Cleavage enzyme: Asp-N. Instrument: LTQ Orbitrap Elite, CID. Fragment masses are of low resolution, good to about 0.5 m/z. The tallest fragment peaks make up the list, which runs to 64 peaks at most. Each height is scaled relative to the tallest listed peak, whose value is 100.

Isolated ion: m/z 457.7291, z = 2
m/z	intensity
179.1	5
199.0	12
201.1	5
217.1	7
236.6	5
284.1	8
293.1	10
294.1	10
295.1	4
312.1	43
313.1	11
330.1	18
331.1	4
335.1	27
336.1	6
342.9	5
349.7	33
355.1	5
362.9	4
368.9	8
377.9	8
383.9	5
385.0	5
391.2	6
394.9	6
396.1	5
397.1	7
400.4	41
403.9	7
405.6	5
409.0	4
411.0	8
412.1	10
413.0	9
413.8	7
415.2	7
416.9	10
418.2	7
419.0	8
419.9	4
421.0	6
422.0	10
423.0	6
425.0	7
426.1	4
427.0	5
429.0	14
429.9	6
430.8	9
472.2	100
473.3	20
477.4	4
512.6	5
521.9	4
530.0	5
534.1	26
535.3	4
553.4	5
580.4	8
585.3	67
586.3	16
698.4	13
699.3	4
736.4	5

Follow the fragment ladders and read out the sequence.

The neutral mass calculated from the precursor m/z 457.7291 and charge 2+ is 913.444 Da.

Stepping through the y ions from the C-terminus, beginning from water plus a proton (19.018):
y1 179.1: +160.1 = C(+57.02)
y2 335.1: +156.0 = R
y3 472.2: +137.1 = H
y4 585.3: +113.1 = L/I
y5 698.4: +113.1 = L/I
Final y -> MH+: 216.1 = a gap that could be D + T, or E + S

b ladder, read from the N-terminal end, beginning with a proton (1.007):
b2 217.1: +216.1 = a gap that could be D + T, or E + S
b3 330.1: +113.0 = L/I
b5 580.4: +250.3 = a gap that could be H + L/I, or S + Y
b6 736.4: +156.0 = R
Last b -> MH+ - H2O (whole peptide): 160.0 = C(+57.02)

Sequence with mass gaps: [gap 216.1]LLHRC[Carbamidomethyl]. Leu and Ile weigh the same, so both are written L.

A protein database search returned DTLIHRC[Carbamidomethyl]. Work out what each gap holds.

The gap of 216.1 is DT, calculated 216.075.
The whole peptide comes to 913.444 Da, against 913.444 measured.

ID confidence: 99%
Assigned peaks: 179.1 is y1; 199.0 is b2-H2O; 217.1 is b2; 293.1 is y4++; 312.1 is b3-H2O; 330.1 is b3; 335.1 is y2; 349.7 is y5++; 368.9 is b6++; 400.4 is y6++; 472.2 is y3; 473.3 is y3 13C; 580.4 is b5; 585.3 is y4; 586.3 is y4 13C; 698.4 is y5; 699.3 is y5 13C; 736.4 is b6